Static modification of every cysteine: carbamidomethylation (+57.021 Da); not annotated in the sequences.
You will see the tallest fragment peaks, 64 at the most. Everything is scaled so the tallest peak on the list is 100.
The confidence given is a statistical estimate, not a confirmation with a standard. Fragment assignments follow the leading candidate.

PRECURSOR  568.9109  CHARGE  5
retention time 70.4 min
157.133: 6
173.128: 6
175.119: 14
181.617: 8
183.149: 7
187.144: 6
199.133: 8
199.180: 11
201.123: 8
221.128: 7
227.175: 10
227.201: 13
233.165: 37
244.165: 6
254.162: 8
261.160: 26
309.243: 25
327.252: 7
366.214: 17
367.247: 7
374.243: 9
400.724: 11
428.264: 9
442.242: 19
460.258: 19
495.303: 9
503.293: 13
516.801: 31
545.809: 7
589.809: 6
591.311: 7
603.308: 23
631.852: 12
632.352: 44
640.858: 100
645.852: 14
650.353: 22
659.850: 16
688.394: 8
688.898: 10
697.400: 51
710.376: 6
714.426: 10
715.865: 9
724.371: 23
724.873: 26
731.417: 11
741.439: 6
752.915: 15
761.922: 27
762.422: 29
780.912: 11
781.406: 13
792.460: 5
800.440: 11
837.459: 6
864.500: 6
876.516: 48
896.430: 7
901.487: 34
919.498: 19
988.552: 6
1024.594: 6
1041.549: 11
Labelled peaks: y1+ +R 175.12; y7++ 460.26; y8++ +L 516.80; y10++ +FT 640.86; y12++ +EL 761.92; b2+ +RP 254.16; b3+ +L 367.25; b4+ +Q 495.30; b6+ +TT 697.40; b8+ +KY 988.55; b10++ +CG 603.31; b11++ +L 659.85; b12++ +E 724.37; b13++ +L 780.91; y10-H2O++ 631.85; y11-H2O++ 688.39; y12-H2O++ 752.92; internal-LL-CO 199.18; internal-LL 227.18; internal-LF-CO 233.17; internal-LF 261.16; y11-H2O++ M+1 688.90; b12++ M+1 724.87; y12++ M+1 762.42
Proposed peptides: {"RPLQTTKYCGLELFTLLRTWSTR": 0.99}
Mods: only the fixed ones; Elemental formula: C128H206N36O35S; Monoisotopic mass: 2839.5167 Da; Precursor error: +0.5 ppm; Matched intensity: 52%; Bond coverage: 12 of 22; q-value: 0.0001; Neutral mass: 2839.518 Da; Order taken from the database: R1-P2, K7-Y8, C9-G10, F14-T15, L17-T22

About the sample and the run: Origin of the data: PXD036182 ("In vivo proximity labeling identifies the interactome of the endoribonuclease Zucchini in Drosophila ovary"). The sample derives from Drosophila melanogaster. Sample details: material: ovary; genotype: transgenic Zucchini-TurboID; treatment: bait: Zucchini-TurboID; extract: streptavidin-enriched biotinylated peptides. Proteins were proteolysed with trypsin. The mass spectrometer used was Orbitrap Eclipse, with HCD as the fragmentation method.